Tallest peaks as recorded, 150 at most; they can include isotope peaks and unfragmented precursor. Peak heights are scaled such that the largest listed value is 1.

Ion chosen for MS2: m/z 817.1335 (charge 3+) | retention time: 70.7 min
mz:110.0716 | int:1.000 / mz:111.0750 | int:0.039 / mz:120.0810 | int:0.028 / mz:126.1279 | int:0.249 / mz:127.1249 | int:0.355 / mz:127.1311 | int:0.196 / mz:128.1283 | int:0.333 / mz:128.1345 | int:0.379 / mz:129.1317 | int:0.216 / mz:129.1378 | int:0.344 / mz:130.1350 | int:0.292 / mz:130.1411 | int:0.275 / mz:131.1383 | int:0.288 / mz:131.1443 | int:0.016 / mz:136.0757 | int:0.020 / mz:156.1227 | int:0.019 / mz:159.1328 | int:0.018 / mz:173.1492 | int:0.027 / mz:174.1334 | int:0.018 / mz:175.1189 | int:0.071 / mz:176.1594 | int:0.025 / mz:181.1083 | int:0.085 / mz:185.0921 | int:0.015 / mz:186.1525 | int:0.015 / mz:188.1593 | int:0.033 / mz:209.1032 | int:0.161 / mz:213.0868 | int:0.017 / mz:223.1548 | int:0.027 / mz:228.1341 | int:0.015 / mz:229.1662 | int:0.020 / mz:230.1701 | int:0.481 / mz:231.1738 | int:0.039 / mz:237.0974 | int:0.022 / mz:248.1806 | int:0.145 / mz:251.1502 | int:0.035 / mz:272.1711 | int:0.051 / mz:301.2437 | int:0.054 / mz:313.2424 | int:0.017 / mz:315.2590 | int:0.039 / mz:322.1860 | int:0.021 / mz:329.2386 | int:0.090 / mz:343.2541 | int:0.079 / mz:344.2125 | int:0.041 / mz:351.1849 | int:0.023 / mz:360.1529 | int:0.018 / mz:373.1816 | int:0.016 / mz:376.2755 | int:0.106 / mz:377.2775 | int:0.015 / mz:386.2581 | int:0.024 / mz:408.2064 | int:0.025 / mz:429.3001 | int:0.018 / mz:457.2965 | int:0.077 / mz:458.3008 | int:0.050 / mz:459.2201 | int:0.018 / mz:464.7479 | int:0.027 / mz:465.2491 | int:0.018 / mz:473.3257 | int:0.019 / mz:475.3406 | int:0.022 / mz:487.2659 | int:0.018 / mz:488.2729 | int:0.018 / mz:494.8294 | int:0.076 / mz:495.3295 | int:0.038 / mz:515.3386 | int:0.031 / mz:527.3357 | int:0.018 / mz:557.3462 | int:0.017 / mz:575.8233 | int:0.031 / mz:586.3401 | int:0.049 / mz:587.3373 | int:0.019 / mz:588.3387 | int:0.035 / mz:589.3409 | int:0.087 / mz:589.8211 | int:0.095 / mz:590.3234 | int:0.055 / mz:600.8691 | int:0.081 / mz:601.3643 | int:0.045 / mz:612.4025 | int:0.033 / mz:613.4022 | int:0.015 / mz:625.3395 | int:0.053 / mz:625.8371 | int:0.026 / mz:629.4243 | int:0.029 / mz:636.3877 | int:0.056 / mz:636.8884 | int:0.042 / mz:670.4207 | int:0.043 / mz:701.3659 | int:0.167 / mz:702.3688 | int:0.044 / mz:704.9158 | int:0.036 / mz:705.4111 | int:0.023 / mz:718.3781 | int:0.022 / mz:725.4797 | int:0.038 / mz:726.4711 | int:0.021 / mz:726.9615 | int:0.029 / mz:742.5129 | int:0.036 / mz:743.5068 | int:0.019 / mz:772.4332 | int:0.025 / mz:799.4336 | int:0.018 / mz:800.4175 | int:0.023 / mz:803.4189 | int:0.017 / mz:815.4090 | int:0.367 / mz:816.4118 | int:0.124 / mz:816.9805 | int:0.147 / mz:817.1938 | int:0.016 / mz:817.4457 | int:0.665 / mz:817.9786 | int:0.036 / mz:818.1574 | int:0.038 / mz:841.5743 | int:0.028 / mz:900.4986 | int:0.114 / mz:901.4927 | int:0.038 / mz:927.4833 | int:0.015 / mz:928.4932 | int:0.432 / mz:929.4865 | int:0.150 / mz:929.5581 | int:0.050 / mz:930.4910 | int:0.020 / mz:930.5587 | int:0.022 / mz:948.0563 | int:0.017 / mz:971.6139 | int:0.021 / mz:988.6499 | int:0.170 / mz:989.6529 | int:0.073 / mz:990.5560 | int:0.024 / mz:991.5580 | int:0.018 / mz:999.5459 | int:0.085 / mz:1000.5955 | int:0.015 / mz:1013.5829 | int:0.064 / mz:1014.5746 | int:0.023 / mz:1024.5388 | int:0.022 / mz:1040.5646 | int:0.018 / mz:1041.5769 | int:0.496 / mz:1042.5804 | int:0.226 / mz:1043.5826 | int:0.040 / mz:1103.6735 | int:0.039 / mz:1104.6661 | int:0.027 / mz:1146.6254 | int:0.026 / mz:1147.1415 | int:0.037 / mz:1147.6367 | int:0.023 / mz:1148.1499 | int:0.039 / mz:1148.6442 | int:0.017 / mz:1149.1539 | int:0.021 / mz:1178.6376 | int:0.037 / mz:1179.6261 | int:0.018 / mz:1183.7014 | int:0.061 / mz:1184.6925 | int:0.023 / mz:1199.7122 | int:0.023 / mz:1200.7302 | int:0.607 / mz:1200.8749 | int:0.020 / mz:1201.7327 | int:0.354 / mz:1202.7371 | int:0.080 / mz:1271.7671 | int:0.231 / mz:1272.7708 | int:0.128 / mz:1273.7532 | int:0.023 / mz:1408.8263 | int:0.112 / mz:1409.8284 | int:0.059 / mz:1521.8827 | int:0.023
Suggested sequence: (tmt)-LNEDNLLHAPDFVIK(tmt)PR
Match confidence: confident
Theoretical neutral mass: 2448.3895 Da
Mass error: -4.4 ppm
Explained intensity: 80%
Protein: Myomesin-1 (MYOM1, A0A9L0SLX0)
Residues: 277-293
Organism: Equus caballus
Residues the ladder does not order: none
Ion assignments: 110.07 = imm. H | 111.08 = imm. H isotope | 120.08 = imm. F | 126.13 = tag reporter | 127.12 = tag reporter | 127.13 = tag reporter | 128.13 = tag reporter | 128.13 = tag reporter | 129.13 = tag reporter | 129.14 = tag reporter | 130.14 = tag reporter | 130.14 = tag reporter | 131.14 = tag reporter | 131.14 = tag reporter | 175.12 = y1 | 181.11 = int. HA-CO | 185.09 = int. PD-CO | 209.10 = int. HA | 213.09 = int. PD | 223.15 = int. LH-CO | 228.13 = int. NL | 230.17 = cleaved tag | 231.17 = cleaved tag isotope | 251.15 = int. LH | 272.17 = y2 | 315.26 = a1 | 322.19 = int. LHA | 343.25 = b1 | 360.15 = int. PDF | 429.30 = a2 | 457.30 = b2 | 458.30 = b2 isotope | 459.22 = int. PDFV | 494.83 = y6(2+) | 495.33 = y6(2+) isotope | 586.34 = b3 | 587.34 = b3 isotope | 589.82 = b8(2+) | 590.32 = b8(2+) isotope | 600.87 = y8(2+) | 601.36 = y8(2+) isotope | 612.40 = y3-NH3 | 613.40 = y3-NH3 isotope | 625.34 = b9(2+) | 625.84 = b9(2+) isotope | 629.42 = y3 | 636.39 = y9(2+) | 636.89 = y9(2+) isotope | 701.37 = b4 | 702.37 = b4 isotope | 704.92 = y10(2+) | 705.41 = y10(2+) isotope | 725.48 = y4-NH3 | 726.47 = y4-NH3 isotope | 742.51 = y4 | 743.51 = y4 isotope | 815.41 = b5 | 816.41 = b5 isotope | 841.57 = y5 | 900.50 = a6 | 901.49 = a6 isotope | 928.49 = b6 | 929.49 = b6 isotope | 929.56 = int. PDFVIK(tmt) | 930.49 = b6 2nd isotope | 930.56 = int. PDFVIK(tmt) isotope | 971.61 = y6-NH3 | 988.65 = y6 | 989.65 = y6 isotope | 1013.58 = a7 | 1014.57 = a7 isotope | 1041.58 = b7 | 1042.58 = b7 isotope | 1043.58 = b7 2nd isotope | 1103.67 = y7 | 1104.67 = y7 isotope | 1178.64 = b8 | 1179.63 = b8 isotope | 1183.70 = y8-NH3 | 1184.69 = y8-NH3 isotope | 1200.73 = y8 | 1201.73 = y8 isotope | 1202.74 = y8 2nd isotope | 1271.77 = y9 | 1272.77 = y9 isotope | 1273.75 = y9 2nd isotope | 1408.83 = y10 | 1409.83 = y10 isotope

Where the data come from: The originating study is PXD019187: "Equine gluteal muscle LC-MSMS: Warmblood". The sample under study is from Equus caballus. Peptides were generated by digestion with trypsin. Instrument of acquisition: Q Exactive HF.